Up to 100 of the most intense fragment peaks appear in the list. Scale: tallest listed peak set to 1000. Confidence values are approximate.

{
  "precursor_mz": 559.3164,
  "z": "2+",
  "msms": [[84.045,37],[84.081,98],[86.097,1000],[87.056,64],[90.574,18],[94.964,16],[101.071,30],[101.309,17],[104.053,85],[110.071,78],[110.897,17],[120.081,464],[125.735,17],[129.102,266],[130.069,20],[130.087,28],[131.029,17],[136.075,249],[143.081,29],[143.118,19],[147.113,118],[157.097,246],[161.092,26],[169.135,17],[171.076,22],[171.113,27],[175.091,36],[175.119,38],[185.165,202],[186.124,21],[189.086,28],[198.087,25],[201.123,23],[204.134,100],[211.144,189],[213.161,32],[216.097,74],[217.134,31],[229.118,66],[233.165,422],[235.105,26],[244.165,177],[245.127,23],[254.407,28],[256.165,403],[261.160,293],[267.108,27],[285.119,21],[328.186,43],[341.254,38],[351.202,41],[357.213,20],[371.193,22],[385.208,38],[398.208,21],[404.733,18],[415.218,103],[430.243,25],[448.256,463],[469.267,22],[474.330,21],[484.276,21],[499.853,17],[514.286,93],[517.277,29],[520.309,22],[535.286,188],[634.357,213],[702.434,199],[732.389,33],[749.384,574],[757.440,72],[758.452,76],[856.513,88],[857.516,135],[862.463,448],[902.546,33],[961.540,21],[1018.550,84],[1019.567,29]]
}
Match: VGVIDVSPFGK
Posterior probability: 0.99
Molecular formula: C52H84N12O15 | Calculated mass: 1116.6179 Da | Precursor error: +0.3 ppm | Matched intensity: 63% | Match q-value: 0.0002 | Organism: Nematostella vectensis | Observed mass: 1116.618 Da | Residues whose order the peaks leave open: none
Marked peaks: 84.081 (immonium K-NH3), 86.097 (immonium L/I), 120.081 (immonium F), 129.102 (a2), 130.087 (y1-NH3), 147.113 (y1), 157.097 (b2), 185.165 (int. VI-CO), 186.124 (y2-H2O), 201.123 (int. ID-CO), 204.134 (y2), 213.161 (int. VI), 217.134 (int. PF-CO), 229.118 (int. ID), 245.127 (int. PF), 256.165 (b3), 328.186 (int. VID), 351.202 (y3), 385.208 (int. GVID), 415.218 (int. IDVS), 430.243 (y4-H2O), 448.256 (y4), 484.276 (b5), 517.277 (y5-H2O), 535.286 (y5), 634.357 (y6), 749.384 (y7), 862.463 (y8), 961.540 (y9), 1018.550 (y10)

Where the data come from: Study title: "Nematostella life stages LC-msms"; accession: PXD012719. The sample under study is from Nematostella vectensis. Digestion protease: trypsin. Source instrument: Q Exactive. Processing: isotope clusters collapsed and converted to charge 1; other peaks left as measured.